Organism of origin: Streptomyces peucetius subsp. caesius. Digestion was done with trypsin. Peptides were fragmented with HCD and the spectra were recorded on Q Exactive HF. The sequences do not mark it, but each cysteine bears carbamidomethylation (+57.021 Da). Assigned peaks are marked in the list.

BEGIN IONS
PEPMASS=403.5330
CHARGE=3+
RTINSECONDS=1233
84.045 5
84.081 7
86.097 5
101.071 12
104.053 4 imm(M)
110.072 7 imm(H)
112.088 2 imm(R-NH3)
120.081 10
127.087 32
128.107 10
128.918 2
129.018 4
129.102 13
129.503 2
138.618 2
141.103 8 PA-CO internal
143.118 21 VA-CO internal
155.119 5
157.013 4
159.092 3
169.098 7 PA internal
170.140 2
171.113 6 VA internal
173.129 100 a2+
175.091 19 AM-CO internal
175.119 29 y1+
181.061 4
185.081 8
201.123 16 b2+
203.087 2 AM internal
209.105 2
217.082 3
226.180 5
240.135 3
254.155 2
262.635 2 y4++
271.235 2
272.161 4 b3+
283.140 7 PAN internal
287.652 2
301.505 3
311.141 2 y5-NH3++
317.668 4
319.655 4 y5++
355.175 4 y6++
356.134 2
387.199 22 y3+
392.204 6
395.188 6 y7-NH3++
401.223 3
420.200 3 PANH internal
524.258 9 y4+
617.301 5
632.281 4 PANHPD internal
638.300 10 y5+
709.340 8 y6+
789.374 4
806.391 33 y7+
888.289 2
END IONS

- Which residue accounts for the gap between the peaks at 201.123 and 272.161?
  The peaks are 71.038 apart, matching alanine (A) with residue mass 71.037.

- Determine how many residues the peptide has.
  A total of 11 residues.

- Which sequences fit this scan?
  TVAMPANHPDR - 0.99

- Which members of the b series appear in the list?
  b2 and b3.

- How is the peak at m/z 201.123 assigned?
  The signal at m/z 201.123 corresponds to b2+, namely the first 2 residues (TV), charge 1+.

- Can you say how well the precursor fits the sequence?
  The error is +0.3 ppm, given a calculated m/z of 403.5329.

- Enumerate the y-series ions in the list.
  y1, y3, y4, y5, y6 and y7.